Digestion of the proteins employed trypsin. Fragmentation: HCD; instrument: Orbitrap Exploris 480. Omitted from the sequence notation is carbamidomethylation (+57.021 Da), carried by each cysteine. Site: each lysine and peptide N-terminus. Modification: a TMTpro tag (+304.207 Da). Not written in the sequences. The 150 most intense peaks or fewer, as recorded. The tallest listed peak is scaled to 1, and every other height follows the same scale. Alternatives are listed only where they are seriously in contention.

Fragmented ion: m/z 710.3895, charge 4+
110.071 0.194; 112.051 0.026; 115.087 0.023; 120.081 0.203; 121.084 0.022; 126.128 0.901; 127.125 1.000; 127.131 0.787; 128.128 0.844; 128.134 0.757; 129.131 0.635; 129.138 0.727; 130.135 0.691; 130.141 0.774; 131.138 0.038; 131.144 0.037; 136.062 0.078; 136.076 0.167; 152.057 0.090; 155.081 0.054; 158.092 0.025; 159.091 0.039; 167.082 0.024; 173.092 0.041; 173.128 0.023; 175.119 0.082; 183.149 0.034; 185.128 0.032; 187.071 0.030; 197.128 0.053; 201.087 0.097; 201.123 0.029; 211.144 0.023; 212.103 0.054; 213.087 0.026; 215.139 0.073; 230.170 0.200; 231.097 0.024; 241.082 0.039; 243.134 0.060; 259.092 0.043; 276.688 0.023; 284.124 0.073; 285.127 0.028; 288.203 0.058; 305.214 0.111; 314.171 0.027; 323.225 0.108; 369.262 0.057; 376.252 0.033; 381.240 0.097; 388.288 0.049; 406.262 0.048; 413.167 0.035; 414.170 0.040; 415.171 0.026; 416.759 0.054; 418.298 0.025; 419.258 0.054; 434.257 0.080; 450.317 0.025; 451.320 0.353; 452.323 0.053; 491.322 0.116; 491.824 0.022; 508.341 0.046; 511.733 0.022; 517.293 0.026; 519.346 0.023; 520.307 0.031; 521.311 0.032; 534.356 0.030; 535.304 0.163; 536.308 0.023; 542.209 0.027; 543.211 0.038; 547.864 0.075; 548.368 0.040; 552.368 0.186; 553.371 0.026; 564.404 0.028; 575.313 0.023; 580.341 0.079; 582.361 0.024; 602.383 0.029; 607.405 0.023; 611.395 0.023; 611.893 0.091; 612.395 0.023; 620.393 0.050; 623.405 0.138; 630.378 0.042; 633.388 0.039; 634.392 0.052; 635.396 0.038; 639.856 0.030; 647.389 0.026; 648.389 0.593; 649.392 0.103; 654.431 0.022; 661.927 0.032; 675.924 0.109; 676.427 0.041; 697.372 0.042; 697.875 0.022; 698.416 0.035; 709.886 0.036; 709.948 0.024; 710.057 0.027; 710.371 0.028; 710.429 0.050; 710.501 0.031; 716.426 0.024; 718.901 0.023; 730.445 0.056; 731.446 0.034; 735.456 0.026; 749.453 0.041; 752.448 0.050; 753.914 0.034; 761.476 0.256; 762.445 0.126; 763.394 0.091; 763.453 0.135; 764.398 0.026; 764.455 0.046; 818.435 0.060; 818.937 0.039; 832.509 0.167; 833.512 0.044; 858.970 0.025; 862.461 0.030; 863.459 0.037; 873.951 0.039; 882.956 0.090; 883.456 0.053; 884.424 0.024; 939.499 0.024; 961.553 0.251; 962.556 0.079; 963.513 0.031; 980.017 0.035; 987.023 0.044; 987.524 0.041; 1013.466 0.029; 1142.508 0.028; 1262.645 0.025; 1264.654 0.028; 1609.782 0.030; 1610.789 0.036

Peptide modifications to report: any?
No.

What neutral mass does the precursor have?
2837.529 Da; that is (m/z − 1.00728) times 4.

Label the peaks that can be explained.
- y1, 451.320
- y2, 552.368
- y2 2+, 276.688
- y3, 623.405
- y4, 752.448
- y8 2+, 639.856
- y9 2+, 697.372
- y10 2+, 753.914
- y11 2+, 818.435
- y12 2+, 882.956
- y13 2+, 939.499
- b1, 434.257
- b2, 535.304
- b3, 648.389
- b4, 761.476
- b5, 832.509
- b6, 961.553
- b12 2+, 858.970
- b14 2+, 980.017
- y2-H2O, 534.356
- y12-H2O 2+, 873.951
- b2-H2O, 517.293
- b3-H2O, 630.378
- a1, 406.262
- a3, 620.393
- int(IAE), 314.171
- whole tag, 305.214
- reporter, 126.128
- reporter, 127.125
- reporter, 127.131
- reporter, 128.128
- reporter, 128.134
- reporter, 129.131
- reporter, 129.138
- reporter, 130.135
- reporter, 130.141
- reporter, 131.138
- reporter, 131.144
- y1 isotope, 452.323
- b2 isotope, 536.308
- y2 isotope, 553.371
- b3 isotope, 649.392
- y9 2+ isotope, 697.875
- y11 2+ isotope, 818.937
- b5 isotope, 833.512
- y12 2+ isotope, 883.456
- b6 isotope, 962.556

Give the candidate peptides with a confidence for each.
ETLIAEIEELDRQNQEATK
Chance of being right: 0.99
Could also be: none found